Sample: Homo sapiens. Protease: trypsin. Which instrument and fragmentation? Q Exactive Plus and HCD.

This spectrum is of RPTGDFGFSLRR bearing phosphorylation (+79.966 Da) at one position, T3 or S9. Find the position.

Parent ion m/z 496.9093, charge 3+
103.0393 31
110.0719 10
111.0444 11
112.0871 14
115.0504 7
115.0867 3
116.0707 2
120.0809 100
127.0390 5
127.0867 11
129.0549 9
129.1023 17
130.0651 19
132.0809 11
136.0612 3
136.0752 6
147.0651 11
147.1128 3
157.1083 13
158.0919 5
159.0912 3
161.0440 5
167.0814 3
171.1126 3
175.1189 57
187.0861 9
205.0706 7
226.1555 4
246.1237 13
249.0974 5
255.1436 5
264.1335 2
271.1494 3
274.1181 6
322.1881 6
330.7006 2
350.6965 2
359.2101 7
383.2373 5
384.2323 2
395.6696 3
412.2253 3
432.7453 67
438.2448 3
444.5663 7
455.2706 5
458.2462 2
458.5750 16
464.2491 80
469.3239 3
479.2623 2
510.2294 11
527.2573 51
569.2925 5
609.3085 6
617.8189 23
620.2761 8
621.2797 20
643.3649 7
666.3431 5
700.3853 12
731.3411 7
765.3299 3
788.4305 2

The answer is S9, corresponding to RPTGDFGFS[Phospho]LRR. The fragment evidence, b4 at 412.2253, b5 at 527.2573 and b7 at 731.3411, agrees with S9 but not with T3.

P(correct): 0.99
Ion assignments:
- imm F, 120.08
- p-H3PO4³⁺, 464.25
- y7-H3PO4²⁺, 432.75
- y1, 175.12
- b5, 527.26
- y11-H3PO4²⁺, 617.82
- imm R-NH3, 112.09
- y1-H2O, 157.11
- b5-NH3, 510.23
- b7, 731.34
- y6-H3PO4²⁺, 359.21
- y10-H3PO4²⁺, 569.29
- y1-NH3, 158.09
- b4, 412.23
- a4, 384.23
- b5²⁺, 264.13
- y5-H3PO4²⁺, 330.70